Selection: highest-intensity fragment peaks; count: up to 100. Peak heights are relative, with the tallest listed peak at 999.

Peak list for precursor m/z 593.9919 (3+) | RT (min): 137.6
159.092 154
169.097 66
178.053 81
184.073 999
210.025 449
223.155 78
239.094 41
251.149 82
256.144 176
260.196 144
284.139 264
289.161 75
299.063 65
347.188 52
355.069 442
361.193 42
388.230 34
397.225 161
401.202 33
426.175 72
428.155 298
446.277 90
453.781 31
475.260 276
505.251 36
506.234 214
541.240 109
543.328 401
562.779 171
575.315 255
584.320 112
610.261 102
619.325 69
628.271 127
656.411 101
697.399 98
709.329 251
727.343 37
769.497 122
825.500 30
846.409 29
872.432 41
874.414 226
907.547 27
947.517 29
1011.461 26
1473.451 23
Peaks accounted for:
m/z 260.20: y2 +LK
m/z 446.28: y3 +W
m/z 543.33: y4 +P
m/z 656.41: y5 +L
m/z 769.50: y6 +L
m/z 453.78: y7(2+) +H
m/z 428.16: b3 +[Formyl]-DFH
m/z 541.24: b4 +I
m/z 628.27: b5 +S
m/z 727.34: b6 +V
m/z 874.41: b7 +F
m/z 1011.46: b8 +H
m/z 506.23: b8(2+)
m/z 562.78: b9(2+) +L
m/z 619.33: b10(2+) +L
m/z 610.26: b5-H2O
m/z 709.33: b6-H2O
m/z 846.41: a7
m/z 397.23: internal LPW
m/z 159.09: immonium W
Suggested sequence: [Formyl]-DFHISVFHLLPWLK
Certainty: 0.85
Next best: another sequence or form (confidence 0.15)
Mods: formylation on the N-terminus
Theoretical neutral mass: 1778.9508 Da
Error: +1.7 ppm
Order taken from the database: D1-H3, L13-K14

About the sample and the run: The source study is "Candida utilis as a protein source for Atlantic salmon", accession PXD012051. The specimen is from Salmo salar. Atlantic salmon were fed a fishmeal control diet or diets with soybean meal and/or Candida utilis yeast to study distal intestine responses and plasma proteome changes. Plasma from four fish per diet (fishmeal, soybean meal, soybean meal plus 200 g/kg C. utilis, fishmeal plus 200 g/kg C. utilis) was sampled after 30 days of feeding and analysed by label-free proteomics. Experimental condition: material: blood plasma. The digest was prepared with trypsin. The peptides were measured on Q Exactive.